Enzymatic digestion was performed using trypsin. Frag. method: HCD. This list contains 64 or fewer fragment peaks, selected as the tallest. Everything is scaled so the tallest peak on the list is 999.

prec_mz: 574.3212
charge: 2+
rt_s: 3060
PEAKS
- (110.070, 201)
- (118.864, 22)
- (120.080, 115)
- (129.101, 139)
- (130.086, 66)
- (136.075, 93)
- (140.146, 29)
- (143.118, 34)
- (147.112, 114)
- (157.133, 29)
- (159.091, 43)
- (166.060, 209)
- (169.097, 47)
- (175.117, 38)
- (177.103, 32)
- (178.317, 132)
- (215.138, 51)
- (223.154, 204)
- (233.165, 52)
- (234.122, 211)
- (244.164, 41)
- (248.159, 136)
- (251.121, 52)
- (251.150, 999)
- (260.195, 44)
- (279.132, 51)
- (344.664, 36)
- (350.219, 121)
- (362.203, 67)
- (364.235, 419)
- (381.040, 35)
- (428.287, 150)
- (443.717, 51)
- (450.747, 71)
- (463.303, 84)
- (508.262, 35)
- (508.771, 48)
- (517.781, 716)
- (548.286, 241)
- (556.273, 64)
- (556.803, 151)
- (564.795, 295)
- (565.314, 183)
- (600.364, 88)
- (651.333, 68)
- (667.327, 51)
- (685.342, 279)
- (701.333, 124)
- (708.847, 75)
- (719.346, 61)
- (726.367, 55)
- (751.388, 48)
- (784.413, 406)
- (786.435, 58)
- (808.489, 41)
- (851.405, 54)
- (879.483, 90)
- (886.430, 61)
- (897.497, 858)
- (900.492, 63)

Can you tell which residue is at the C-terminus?
That is lysine (K).

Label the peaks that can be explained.
147.112 is y1; 248.159 is y2; 362.203 is y3; 548.286 is y4; 685.342 is y5; 784.413 is y6; 897.497 is y7; 517.781 is y8²⁺; 251.150 is b2; 364.235 is b3; 463.303 is b4; 600.364 is b5; 786.435 is b6; 900.492 is b7; 450.747 is b7²⁺; 129.101 is y1-H2O; 130.086 is y1-NH3; 667.327 is y5-H2O; 879.483 is y7-H2O; 508.771 is y8-H2O²⁺; 223.154 is a2; 565.314 is precursor-H2O²⁺; 350.219 is int(HLV); 110.070 is Imm-H; 159.091 is Imm-W

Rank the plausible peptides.
LHLVHWNTK
Reliability: 0.99

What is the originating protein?
Carbonic anhydrase 2 (CA2, P00921, Bos taurus), residues 118 to 126.

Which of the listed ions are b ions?
b2, b3, b4, b5, b6 and b7.

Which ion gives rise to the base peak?
The annotation at m/z 251.150 is b2, which stands for the first 2 residues (LH), charge 1+.